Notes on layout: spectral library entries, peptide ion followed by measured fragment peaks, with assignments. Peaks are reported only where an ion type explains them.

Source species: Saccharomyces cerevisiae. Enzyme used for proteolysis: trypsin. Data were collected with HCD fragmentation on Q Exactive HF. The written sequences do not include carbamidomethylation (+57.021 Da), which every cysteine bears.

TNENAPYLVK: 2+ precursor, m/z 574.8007
129.102 63 y1-H2O
130.086 40 y1-NH3
136.075 29 Y immonium
147.113 82 y1
188.103 10 a2
198.087 11 b2-H2O
199.071 31 b2-NH3
216.098 80 b2
226.082 10 internal NE-H2O
244.093 9 internal NE
246.181 35 y2
261.123 24 internal PY
328.114 15 b3-NH3
345.141 11 b3
359.266 23 y3
374.207 37 internal PYL
473.278 16 internal PYLV
513.198 10 b5-NH3
522.327 9 y4
619.382 100 y5
690.419 55 y6
804.461 56 y7
915.499 13 y8-H2O
916.480 9 y8-NH3
933.502 60 y8
Estimated confidence: 99%

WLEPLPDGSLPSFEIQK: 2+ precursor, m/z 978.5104
120.081 23 F immonium
129.103 20 y1-H2O
130.087 10 y1-NH3
147.113 16 y1
159.092 34 W immonium
173.129 10 internal SL-CO
183.149 30 internal PL-CO
199.108 9 internal EP-CO
201.124 13 internal SL
211.144 20 internal PL
213.087 8 internal PD
227.102 16 internal EP
258.145 11 y2-NH3
270.110 11 internal PDG
272.174 92 a2
275.172 9 y2
300.170 47 b2
429.214 27 b3
461.204 12 internal PSFE
526.272 10 b4
574.288 10 internal PSFEI
639.343 9 b5
659.340 68 y12 2+
764.410 10 y14 2+
848.452 97 y7
961.541 14 y8
1105.587 27 y10
1220.615 11 y11
1317.671 100 y12
1527.808 43 y14
Estimated confidence: 99%

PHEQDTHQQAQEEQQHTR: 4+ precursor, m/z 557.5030
101.071 29 Q immonium
102.055 31 E immonium
110.072 100 H immonium
175.119 15 y1
207.121 10 y3 2+
235.119 68 b2
262.140 11 y4-H2O 2+
276.166 25 y2
326.663 9 y5-NH3 2+
390.693 8 y6-H2O 2+
413.227 37 y3
510.196 16 internal HEQD
519.734 8 y8-NH3 2+
524.253 13 y4-NH3
533.239 15 y17 4+
533.489 26 y17 4+ isotope
540.922 11 y13 3+
541.283 33 y4
551.240 14 b9 2+
553.247 10 precursor-NH3 4+
586.758 15 b10 2+
607.248 15 b5
619.283 8 y10-NH3 2+
650.783 20 b11 2+
652.319 11 y5-NH3
669.346 21 y5
682.815 9 y11-H2O 2+
683.315 10 y11-NH3 2+
708.301 8 b6
715.305 18 b12 2+
798.380 14 y6
927.419 17 y7
Estimated confidence: 99%

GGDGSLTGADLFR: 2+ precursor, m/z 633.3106
115.051 12 b2
120.081 10 F immonium
145.061 4 internal GS
158.093 4 y1-NH3
173.056 6 internal GD
173.128 7 internal SL-CO
175.119 18 y1
183.113 3 internal SL-H2O
197.129 4 internal LT-H2O
201.124 5 internal SL
212.068 3 b3-H2O
215.139 4 internal LT
230.077 18 b3
242.077 8 internal DGS-H2O
260.087 5 internal DGS
287.099 6 b4
305.161 4 y2-NH3
322.187 6 y2
356.120 12 b5-H2O
374.130 8 b5
435.272 29 y3
469.205 7 b6-H2O
481.258 3 y9-H2O 2+
550.299 9 y4
570.248 3 b7-H2O
621.338 8 y5
678.358 66 y6
761.402 3 y7-H2O
779.405 100 y7
874.479 4 y8-H2O
892.490 39 y8
961.508 3 y9-H2O
979.521 13 y9
1036.545 9 y10
Estimated confidence: 99%